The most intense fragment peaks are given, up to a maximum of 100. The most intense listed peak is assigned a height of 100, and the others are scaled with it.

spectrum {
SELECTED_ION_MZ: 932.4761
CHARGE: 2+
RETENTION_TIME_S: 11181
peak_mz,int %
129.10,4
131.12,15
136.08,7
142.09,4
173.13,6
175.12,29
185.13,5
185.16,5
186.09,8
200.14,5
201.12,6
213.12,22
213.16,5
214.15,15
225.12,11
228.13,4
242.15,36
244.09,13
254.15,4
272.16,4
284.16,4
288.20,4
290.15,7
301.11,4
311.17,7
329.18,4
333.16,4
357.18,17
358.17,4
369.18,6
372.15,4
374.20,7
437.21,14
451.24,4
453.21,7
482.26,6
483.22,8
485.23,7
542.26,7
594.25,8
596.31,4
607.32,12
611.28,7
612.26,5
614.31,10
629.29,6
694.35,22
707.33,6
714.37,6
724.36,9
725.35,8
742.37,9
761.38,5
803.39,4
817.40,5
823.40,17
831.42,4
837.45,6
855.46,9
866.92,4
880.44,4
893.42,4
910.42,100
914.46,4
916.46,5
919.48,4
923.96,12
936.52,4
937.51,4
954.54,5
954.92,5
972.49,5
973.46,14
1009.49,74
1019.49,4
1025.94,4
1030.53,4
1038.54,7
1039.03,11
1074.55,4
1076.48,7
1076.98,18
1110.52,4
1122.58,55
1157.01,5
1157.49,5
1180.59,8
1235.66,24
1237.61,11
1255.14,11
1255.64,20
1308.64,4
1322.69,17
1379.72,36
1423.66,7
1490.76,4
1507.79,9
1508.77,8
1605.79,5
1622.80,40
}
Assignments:
175.12  y1+ +R
290.15  y2+ +D
437.21  y3+ +F
607.32  y5+ +GL
694.35  y6+ +S
823.40  y7+ +E
910.42  y8+ +S
1009.49  y9+ +V
1122.58  y10+ +L
1235.66  y11+ +L
1322.69  y12+ +S
1379.72  y13+ +G
1507.79  y14+ +Q
1622.80  y15+ +D
242.15  b2+ +LQ
357.18  b3+ +D
485.23  b4+ +Q
542.26  b5+ +G
629.29  b6+ +S
742.37  b7+ +L
855.46  b8+ +L
803.39  y15-NH3++
866.92  y16-H2O++
225.12  b2-NH3+
611.28  b6-H2O+
612.26  b6-NH3+
724.36  b7-H2O+
725.35  b7-NH3+
837.45  b8-H2O+
936.52  b9-H2O+
214.15  a2+
329.18  a3+
714.37  a7+
923.96  prec-NH3++
173.13  int(SL-CO)
185.16  int(LV-CO)
186.09  int(QG)
201.12  int(SL)
213.16  int(LV)
244.09  int(QD)
301.11  int(DQG)
Hits:
#1 LQDQGSLLVSESGLFDR (prob. 99%)
Mods: none
Bond coverage: 14 of 16
Precursor neutral mass: 1862.938 Da
Stretches of unproven order: L1-Q2, G13-L14

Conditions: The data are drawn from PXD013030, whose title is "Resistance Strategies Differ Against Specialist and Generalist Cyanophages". Proteolysis: trypsin. Fragmentation was carried out by HCD, with Q Exactive as the instrument.